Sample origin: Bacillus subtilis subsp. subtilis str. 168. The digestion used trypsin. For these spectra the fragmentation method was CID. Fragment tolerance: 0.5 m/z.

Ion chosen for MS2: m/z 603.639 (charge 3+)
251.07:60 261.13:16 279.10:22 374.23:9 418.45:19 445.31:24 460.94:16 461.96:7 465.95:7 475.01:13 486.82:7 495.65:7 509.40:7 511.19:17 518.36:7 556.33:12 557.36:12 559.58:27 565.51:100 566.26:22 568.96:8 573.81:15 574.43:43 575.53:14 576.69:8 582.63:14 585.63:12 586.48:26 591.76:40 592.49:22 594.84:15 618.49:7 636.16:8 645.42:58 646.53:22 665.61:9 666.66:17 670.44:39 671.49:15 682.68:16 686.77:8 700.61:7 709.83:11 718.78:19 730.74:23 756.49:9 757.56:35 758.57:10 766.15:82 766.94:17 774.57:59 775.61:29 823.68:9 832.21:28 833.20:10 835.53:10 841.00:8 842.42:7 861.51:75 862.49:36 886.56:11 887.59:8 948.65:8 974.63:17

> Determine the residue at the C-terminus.
K, lysine.

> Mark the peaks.
| m/z | ion |
|---|---|
| 374.23 | y3 |
| 445.31 | y4 |
| 574.43 | y5 |
| 645.42 | y6 |
| 774.57 | y7 |
| 861.51 | y8 |
| 974.63 | y9 |
| 666.66 | y12++ |
| 730.74 | y13++ |
| 766.15 | y14++ |
| 565.51 | y15+++ |
| 279.10 | b2 |
| 835.53 | b7 |
| 418.45 | b7++ |
| 948.65 | b8 |
| 475.01 | b8++ |
| 518.36 | b9++ |
| 618.49 | b11++ |
| 832.21 | b15++ |
| 556.33 | y5-H2O |
| 756.49 | y7-H2O |
| 465.95 | b8-H2O++ |
| 509.40 | b9-H2O++ |
| 573.81 | b10-H2O++ |
| 251.07 | a2 |
| 261.13 | y2 or b2-H2O |
| 575.53 | y5 M+1 |
| 646.53 | y6 M+1 |
| 775.61 | y7 M+1 |
| 862.49 | y8 M+1 |

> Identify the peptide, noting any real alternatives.
DYAKKNDLSEAEAINK
Probability correct: 99%
Also possible: nothing close

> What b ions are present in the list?
b2, b7, b8, b9, b11 and b15.

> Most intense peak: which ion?
The peak at m/z 565.51 is assigned to y15+++, which represents the last 15 residues (YAKKNDLSEAEAINK), charge 3+.

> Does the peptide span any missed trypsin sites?
Yes: after K4 and K5 (2 in all).